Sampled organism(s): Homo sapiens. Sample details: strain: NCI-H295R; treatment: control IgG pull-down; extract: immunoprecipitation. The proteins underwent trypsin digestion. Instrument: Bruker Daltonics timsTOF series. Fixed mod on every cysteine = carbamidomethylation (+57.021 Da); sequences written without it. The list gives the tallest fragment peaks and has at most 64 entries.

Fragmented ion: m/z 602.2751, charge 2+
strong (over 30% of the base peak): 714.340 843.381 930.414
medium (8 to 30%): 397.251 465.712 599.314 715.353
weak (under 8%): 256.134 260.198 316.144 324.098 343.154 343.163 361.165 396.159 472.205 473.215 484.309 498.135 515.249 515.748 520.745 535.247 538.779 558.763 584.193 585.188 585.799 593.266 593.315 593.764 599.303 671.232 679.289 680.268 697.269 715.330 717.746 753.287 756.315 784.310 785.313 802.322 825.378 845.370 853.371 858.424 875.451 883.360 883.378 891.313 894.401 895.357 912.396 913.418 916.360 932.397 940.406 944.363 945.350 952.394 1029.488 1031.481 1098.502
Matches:
#1 SSVSEDDSHLK (almost certain)
Modified residues: none; Chemical formula: C48H78N14O22; Matched intensity: 62%; Bond coverage: 8 of 10; Taxon: Homo sapiens; Precursor neutral mass: 1202.536 Da
Peak identities:
260.198 → y2
397.251 → y3
599.314 → y5
714.340 → y6
843.381 → y7
930.414 → y8
465.712 → y8²⁺
1029.488 → y9
515.249 → y9²⁺
558.763 → y10²⁺
361.165 → b4
944.363 → b9
825.378 → y7-H2O
912.396 → y8-H2O
1098.502 → y10-H2O
256.134 → b3-H2O
343.163 → b4-H2O
472.205 → b5-H2O
916.360 → a9
593.266 → p-H2O²⁺
593.764 → p-NH3²⁺